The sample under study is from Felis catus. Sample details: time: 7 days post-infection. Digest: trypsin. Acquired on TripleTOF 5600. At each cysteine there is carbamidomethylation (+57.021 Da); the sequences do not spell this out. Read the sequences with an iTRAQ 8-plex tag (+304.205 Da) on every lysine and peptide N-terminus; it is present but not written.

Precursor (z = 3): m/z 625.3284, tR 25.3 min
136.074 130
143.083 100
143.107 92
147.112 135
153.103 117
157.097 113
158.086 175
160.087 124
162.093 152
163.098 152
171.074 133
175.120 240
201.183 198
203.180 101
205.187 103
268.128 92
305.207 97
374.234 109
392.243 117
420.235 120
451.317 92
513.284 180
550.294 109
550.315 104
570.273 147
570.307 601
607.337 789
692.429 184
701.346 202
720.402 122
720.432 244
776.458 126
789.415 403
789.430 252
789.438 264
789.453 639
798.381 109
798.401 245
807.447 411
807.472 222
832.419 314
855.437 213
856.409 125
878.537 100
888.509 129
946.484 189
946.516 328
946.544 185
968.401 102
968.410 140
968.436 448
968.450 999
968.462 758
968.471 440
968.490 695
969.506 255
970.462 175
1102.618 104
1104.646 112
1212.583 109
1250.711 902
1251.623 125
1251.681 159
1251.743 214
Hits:
1) STGGISVP[Oxidation]GPMGPSGPR (80%)
2) STGGISVPGPM[Oxidation]GPSGPR (15%)
Protein match: Collagen type I alpha 1 chain (COL1A1, A0ABI7YWL3) | Residues: 168-184
Interpreted peaks (top candidate): 607.337 is b4, 968.462 is y10, 570.307 is y6, 807.447 is b6, 789.438 is b6-H2O, 798.401 is y8, 720.432 is b5, 175.120 is y1, 701.346 is y7, 692.429 is a5, 513.284 is y5, 888.509 is b7-H2O, 392.243 is b1, 550.315 is b3, 268.128 is int(P[Oxidation]GP)